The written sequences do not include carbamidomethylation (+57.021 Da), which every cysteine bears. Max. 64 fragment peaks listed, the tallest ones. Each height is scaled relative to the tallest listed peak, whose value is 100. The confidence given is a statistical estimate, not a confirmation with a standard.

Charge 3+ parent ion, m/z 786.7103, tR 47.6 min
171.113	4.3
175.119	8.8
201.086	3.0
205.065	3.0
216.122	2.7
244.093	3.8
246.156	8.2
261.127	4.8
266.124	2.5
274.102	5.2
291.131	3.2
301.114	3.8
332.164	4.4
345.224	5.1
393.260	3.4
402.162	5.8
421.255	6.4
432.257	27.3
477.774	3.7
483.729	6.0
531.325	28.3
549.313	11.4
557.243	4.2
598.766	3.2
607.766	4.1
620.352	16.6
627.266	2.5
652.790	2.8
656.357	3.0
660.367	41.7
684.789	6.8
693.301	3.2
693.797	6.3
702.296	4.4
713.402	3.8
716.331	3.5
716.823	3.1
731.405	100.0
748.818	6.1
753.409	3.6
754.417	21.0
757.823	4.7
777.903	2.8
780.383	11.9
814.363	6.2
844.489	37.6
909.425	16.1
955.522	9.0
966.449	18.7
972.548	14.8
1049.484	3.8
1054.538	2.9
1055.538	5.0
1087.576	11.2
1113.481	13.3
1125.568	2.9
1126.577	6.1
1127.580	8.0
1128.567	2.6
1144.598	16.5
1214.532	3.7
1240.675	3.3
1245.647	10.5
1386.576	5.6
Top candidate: AVLHQACEGM[+15.9949]TGDQLAEVSVAR
Certainty: 0.99
Modified residues: oxidation on M10; Chemical formula: C96H160N30O35S2; Precursor error: -0.6 ppm; Species: Ectocarpus siliculosus
Matched peaks:
171.113	b2
175.119	y1
201.086	internal AE
205.065	internal GM[+15.9949]
244.093	internal DQ
246.156	y2
266.124	internal HQ
274.102	internal TGD
301.114	internal GDQ
345.224	y3
393.260	a4
402.162	internal TGDQ
421.255	b4
432.257	y4
477.774	y9-H2O 2+
483.729	b9 2+
531.325	y5
549.313	b5
557.243	b10 2+
598.766	b11-H2O 2+
607.766	b11 2+
620.352	b6
660.367	y6
684.789	b13-H2O 2+
693.797	b13 2+
731.405	y7
748.818	b14-H2O 2+
757.823	b14 2+
780.383	b7
814.363	b15 2+
844.489	y8
909.425	b8
955.522	y9-NH3
966.449	b9
972.548	y9
1049.484	b10-CH4SO
1087.576	y10
1113.481	b10
1126.577	y11-H2O
1127.580	y11-NH3
1144.598	y11
1214.532	b11
1245.647	y12
1386.576	b13

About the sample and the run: The sample originates from Ectocarpus siliculosus. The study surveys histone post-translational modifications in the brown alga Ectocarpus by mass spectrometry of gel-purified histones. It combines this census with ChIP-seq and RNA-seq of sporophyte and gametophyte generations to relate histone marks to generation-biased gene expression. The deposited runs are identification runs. Recorded for this sample: strain: Ec32; material: histones from isolated nuclei; extract: acid-extracted histones, SDS-PAGE gel band, protease digest. Digested with trypsin. Note that the data were acquired on Q Exactive HF-X with HCD fragmentation.